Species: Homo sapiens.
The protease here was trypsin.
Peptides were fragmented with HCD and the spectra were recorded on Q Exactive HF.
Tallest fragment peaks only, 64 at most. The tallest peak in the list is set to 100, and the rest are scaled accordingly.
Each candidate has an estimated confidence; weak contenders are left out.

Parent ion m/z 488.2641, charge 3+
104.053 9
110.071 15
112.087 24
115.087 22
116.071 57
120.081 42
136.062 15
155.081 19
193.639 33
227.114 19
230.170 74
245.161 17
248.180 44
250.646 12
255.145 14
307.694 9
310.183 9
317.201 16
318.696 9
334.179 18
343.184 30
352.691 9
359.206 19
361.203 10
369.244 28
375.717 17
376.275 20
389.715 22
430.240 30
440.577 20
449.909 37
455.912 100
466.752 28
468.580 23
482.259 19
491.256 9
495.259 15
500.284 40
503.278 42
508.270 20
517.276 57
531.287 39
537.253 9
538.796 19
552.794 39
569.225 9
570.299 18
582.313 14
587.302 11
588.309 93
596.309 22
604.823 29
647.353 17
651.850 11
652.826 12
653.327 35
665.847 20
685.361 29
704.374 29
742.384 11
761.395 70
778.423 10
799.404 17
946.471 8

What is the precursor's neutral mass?
1461.770 Da = 3 × (m/z − 1.00728).

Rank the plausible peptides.
- [TMT6plex]-RMFGGPGTASRP (0.99)

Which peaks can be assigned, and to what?
104.053 -> imm(M), 112.087 -> imm(R-NH3), 116.071 -> y1, 120.081 -> imm(F), 155.081 -> int GP, 193.639 -> b1(2+), 230.170 -> whole tag, 250.646 -> b2-NH3(2+), 255.145 -> y2-NH3, 334.179 -> y7-H2O(2+), 343.184 -> y7(2+), 352.691 -> b4-NH3(2+), 359.206 -> y3, 361.203 -> b4(2+), 389.715 -> b5(2+), 430.240 -> y4, 466.752 -> b7(2+), 482.259 -> p-H2O(3+), 500.284 -> b2-NH3, 508.270 -> b8-H2O(2+), 517.276 -> b8(2+), 531.287 -> y5, 552.794 -> b9(2+), 570.299 -> y6-H2O, 587.302 -> b10-H2O(2+), 588.309 -> y6, 596.309 -> b10(2+), 647.353 -> b3-NH3, 665.847 -> b11-NH3(2+), 685.361 -> y7, 704.374 -> b4-NH3, 742.384 -> y8, 761.395 -> b5-NH3, 778.423 -> b5, 799.404 -> y9, 946.471 -> y10

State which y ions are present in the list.
y1, y3, y4, y5, y6, y7, y8, y9 and y10.

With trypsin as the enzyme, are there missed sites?
1 altogether: after R1.